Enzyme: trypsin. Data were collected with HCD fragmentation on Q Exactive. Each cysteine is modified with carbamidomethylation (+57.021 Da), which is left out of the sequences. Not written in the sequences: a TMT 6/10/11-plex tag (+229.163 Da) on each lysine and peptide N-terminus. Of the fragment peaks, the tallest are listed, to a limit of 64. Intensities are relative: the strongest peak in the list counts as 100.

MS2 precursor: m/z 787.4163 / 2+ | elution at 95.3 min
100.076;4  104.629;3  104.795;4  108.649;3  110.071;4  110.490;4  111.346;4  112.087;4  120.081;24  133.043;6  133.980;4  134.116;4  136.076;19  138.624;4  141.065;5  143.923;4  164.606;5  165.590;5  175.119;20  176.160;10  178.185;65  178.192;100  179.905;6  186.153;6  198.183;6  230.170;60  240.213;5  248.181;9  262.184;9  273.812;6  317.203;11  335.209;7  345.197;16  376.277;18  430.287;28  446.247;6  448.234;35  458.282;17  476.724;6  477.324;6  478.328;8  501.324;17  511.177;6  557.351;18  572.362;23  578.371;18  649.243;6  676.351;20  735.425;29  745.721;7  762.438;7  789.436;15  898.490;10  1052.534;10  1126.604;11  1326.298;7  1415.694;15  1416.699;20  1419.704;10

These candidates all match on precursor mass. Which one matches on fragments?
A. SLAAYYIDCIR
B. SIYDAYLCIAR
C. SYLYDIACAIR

A = SLAAYYIDCIR. Number of matched b and y ions: 10 for A, 3 for B and 2 for C.

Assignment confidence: 99%
Peaks accounted for: immonium R-NH3 at 112.09 | immonium C(cam) at 133.04 | immonium Y at 136.08 | y1 at 175.12 | intact tag at 230.17 | b1 at 317.20 | b2 at 430.29 | y3 at 448.23 | b3 at 501.32 | b4 at 572.36 | y5 at 676.35 | b5 at 735.43 | b6 at 898.49 | b8 at 1126.60